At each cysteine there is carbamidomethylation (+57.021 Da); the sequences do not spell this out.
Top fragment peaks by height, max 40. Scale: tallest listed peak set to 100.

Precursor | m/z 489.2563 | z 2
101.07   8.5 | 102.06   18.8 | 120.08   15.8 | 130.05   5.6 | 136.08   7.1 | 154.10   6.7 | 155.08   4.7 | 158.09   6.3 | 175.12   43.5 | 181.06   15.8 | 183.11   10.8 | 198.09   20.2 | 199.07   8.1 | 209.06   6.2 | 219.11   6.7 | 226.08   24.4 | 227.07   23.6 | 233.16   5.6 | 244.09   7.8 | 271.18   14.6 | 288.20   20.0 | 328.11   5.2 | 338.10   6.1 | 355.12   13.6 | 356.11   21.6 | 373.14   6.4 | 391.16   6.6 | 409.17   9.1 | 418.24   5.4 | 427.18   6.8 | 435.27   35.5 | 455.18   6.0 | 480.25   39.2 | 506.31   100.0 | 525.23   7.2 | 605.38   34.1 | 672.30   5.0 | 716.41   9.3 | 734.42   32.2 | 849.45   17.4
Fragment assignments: a_1 at 101.07; immonium E at 102.06; immonium F at 120.08; y_1-NH3 at 158.09; y_1 at 175.12; int(AF) at 219.11; b_2-H2O at 226.08; b_2-NH3 at 227.07; b_2 at 244.09; y_2-NH3 at 271.18; y_2 at 288.20; b_3-H2O at 355.12; b_3-NH3 at 356.11; b_3 at 373.14; y_3-NH3 at 418.24; y_3 at 435.27; b_4-NH3 at 455.18; parent-H2O^2 at 480.25; y_4 at 506.31; b_5-H2O at 525.23; y_5 at 605.38; b_6-H2O at 672.30; y_6-H2O at 716.41; y_6 at 734.42; y_7 at 849.45
Likeliest peptide: QDEVAFLR
Conf.: very high
Precursor error: +0.3 ppm
Bonds covered: 7 of 7
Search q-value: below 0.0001
Protein match: Neurofilament medium polypeptide (NEFM, P07197)
Protein's organism: Homo sapiens
Specificity: one end was not made by the enzyme
Residues the ladder does not order: none

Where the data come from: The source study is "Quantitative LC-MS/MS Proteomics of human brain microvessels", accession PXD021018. The sample was sourced from Homo sapiens. Sample details: material: brain microvessels; extract: tryptic peptides (FASP). The proteins were cleaved with trypsin. Measured on Q Exactive HF (HCD).